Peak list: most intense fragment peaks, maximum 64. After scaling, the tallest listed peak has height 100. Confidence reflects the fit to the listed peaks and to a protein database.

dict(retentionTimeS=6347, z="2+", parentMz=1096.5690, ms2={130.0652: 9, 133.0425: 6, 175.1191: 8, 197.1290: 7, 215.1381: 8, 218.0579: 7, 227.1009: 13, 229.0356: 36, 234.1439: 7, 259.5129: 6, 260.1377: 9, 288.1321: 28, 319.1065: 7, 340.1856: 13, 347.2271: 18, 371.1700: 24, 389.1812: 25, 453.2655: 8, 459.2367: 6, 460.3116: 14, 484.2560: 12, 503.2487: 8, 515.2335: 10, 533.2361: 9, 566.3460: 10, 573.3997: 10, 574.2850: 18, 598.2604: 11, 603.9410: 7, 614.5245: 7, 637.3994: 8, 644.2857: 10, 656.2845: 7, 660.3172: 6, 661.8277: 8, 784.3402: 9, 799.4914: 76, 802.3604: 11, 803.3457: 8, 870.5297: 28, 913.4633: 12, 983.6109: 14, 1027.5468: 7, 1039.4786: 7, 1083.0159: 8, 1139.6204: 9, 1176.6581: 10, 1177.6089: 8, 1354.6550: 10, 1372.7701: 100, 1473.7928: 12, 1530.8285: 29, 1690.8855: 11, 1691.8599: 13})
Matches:
1. TWTLC[+57.0215]GTPEYLAPEIILSK, probability 99%
Modified residues: carbamidomethylation on C5
Intensity explained: 67%
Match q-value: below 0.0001
Observed mass: 2191.123 Da
Order not fixed by the main ion series: T1-W2, P8-Y10, P13-E14, S18-K19
Peak annotations: 234.1439: y2; 347.2271: y3; 460.3116: y4; 573.3997: y5; 799.4914: y7; 870.5297: y8; 983.6109: y9; 1372.7701: y12; 1473.7928: y13; 1530.8285: y14; 1690.8855: y15; 288.1321: b2; 389.1812: b3; 371.1700: b3-H2O; 484.2560: b4-H2O; 644.2857: b5-H2O; 802.3604: b7-H2O; 260.1377: a2; 197.1290: internal TL-H2O; 215.1381: internal TL; 218.0579: internal C[+57.0215]G; 227.1009: internal PE; 319.1065: internal C[+57.0215]GT; 340.1856: internal PEI; 503.2487: internal PEYL; 574.2850: internal PEYLA; 133.0425: imm C(cam)

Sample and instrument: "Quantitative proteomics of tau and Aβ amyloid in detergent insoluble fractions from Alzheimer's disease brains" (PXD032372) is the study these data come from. The sample under study is from Homo sapiens. Experimental condition: material: frontal cortex; clinical group: Alzheimer's disease. The peptides result from digestion with trypsin. Setup: Orbitrap Eclipse, HCD.